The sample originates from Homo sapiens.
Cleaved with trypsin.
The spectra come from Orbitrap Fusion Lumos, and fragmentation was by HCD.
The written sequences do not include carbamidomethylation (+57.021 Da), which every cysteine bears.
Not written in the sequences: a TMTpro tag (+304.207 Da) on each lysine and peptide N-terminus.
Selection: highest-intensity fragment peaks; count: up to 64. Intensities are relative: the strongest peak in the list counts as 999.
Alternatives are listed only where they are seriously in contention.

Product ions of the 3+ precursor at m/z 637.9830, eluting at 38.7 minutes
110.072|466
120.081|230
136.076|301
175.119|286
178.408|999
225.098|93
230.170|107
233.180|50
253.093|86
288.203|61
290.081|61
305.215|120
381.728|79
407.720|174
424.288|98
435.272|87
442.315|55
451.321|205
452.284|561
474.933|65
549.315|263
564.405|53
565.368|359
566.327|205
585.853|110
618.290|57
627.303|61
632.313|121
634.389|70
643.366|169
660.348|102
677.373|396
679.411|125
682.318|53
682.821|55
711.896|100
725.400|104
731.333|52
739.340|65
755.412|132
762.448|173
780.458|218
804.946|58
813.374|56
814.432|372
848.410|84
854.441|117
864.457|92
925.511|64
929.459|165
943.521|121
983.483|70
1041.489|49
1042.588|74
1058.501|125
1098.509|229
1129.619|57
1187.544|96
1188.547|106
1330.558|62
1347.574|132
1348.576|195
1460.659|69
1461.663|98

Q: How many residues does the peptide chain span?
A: A total of 12 residues.

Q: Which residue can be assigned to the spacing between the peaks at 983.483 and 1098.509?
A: Gap of 115.026 observed, consistent with residue mass 115.027 for aspartate (D).

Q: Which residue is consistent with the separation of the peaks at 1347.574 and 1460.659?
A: The match is leucine or isoleucine (L/I): gap 113.085, residue mass 113.084.

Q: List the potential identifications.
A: FICEQ[+0.9840]DHQNFLR (prob. 0.99)

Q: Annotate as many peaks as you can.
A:
mz,ion
175.119,y1 +R
288.203,y2 +L
435.272,y3 +F
549.315,y4 +N
677.373,y5 +Q
814.432,y6 +H
407.720,y6(2+)
929.459,y7 +D
1058.501,y8 +Q[+0.9840]
1187.544,y9 +E
1347.574,y10 +C
1460.659,y11 +I
452.284,b1 +F
565.368,b2 +I
725.400,b3 +C
854.441,b4 +E
983.483,b5 +Q[+0.9840]
1098.509,b6 +D
618.290,b7(2+) +H
682.318,b8(2+) +Q
739.340,b9(2+) +N
660.348,y5-17
1330.558,y10-17
424.288,a1
632.313,prec-17(3+)
225.098,internal DH-28
253.093,internal DH
290.081,internal CE
110.072,H immonium
120.081,F immonium
305.215,intact tag
682.821,b8(2+)+i
1188.547,y9+i
1348.576,y10+i
1461.663,y11+i